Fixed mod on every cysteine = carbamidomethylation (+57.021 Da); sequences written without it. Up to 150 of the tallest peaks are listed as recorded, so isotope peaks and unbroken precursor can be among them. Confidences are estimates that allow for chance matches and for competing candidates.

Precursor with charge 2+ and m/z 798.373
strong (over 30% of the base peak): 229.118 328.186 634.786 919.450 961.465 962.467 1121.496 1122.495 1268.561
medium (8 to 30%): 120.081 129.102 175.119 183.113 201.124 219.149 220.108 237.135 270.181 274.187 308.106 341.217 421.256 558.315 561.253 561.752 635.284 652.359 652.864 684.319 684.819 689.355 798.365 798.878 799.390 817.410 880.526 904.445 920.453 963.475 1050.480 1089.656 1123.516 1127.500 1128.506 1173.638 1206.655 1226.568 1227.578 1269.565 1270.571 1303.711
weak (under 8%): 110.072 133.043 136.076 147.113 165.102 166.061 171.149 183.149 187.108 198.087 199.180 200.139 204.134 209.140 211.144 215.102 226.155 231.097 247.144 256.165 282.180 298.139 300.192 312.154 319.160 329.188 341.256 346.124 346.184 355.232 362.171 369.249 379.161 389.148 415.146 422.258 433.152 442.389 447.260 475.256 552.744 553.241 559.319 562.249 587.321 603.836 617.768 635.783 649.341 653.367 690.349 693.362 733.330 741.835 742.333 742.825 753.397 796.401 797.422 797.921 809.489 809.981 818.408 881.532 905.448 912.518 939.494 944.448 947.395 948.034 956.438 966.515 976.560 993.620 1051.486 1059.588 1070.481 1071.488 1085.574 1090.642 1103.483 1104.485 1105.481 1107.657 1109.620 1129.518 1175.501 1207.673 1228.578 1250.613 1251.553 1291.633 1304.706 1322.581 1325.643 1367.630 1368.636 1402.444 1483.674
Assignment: LDVFCGSQMHFVR
How sure: confident, 99%
Elemental formula: C70H106N20O19S2 | Matched intensity: 59% | Bonds covered: 12 of 12 | Protein match: Glucose-6-phosphate 1-dehydrogenase (G6PD, P11413) | Protein's organism: Homo sapiens | Observed mass: 1594.731 Da | Residues whose order the peaks leave open: none
Peaks accounted for: 1121.496 y9, 961.465 y8, 1268.561 y10, 1122.495 y9 M+1, 328.186 b3, 229.118 b2, 962.467 y8 M+1, 634.786 y10^2+, 558.315 y4, 175.119 y1, 421.256 y3, 1269.565 y10 M+1, 120.081 immonium F, 561.253 y9^2+, 689.355 y5, 635.284 y10^2+ M+1, 904.445 y7, 274.187 y2, 684.319 y11^2+, 817.410 y6, 561.752 y9^2+ M+1, 201.124 a2, 684.819 y11^2+ M+1, 219.149 internal VF-28, 963.475 y8 M+2, 308.106 internal FC, 1270.571 y10 M+2, 905.448 y7 M+1, 559.319 y4 M+1, 110.072 immonium H, 1367.630 y11, 1368.636 y11 M+1, 447.260 a4, 475.256 b4, 300.192 a3, 741.835 y12^2+, 552.744 y9-17^2+, 944.448 y8-17, 329.188 b3 M+1, 247.144 internal VF, 215.102 internal DV, 133.043 immonium C(cam), 742.333 y12^2+ M+1, 362.171 internal DVF, 562.249 y9^2+ M+2, 553.241 y9-17^2+ M+1, 187.108 internal DV-28, 433.152 internal CGSQ, 818.408 y6 M+1, 1103.483 y9-18, 1175.501 b10, 422.258 y3 M+1, 635.783 y10^2+ M+2
Likely also present: IGVVVGNCFGFVGNR, charge 2, m/z 797.91; its peaks: 270.181 b3, 346.184 y3, 369.249 b4, 649.341 y6, 956.438 y8, 1070.481 y9, 1127.500 y10, 1226.568 y11, 1325.643 y12

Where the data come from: Taxonomy: Homo sapiens. Experimental condition: run type: fraction series; strain: MHCC97H; material: cells; health: hepatocellular carcinoma; method: Q Exactive, data-dependent LC-MS/MS; fraction: fraction 19. Peptides were fragmented with HCD.